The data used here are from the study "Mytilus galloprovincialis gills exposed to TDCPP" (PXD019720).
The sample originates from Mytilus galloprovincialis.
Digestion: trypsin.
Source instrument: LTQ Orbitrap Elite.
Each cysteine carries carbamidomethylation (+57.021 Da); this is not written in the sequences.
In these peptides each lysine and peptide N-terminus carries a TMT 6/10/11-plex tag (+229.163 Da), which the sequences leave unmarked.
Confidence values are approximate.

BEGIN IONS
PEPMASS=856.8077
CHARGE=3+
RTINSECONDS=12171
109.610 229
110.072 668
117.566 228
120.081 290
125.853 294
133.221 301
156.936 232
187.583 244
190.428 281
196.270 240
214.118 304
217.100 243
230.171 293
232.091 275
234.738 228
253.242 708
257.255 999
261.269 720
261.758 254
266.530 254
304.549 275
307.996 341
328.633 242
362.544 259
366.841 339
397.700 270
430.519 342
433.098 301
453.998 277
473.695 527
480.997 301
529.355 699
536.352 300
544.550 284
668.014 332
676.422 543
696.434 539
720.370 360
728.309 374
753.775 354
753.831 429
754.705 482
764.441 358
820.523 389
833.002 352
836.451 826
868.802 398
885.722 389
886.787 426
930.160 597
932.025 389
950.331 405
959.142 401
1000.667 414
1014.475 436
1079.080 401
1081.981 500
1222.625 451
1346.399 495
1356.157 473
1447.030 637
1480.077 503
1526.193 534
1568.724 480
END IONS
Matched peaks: 120.081: imm(F); 230.171: cleaved tag; 529.355: b3; 676.422: b4; 820.523: y5; 836.451: b5
Top hit: LSVFCNNQLILGCPVTFK (60%)
Neutral mass: 2567.401 Da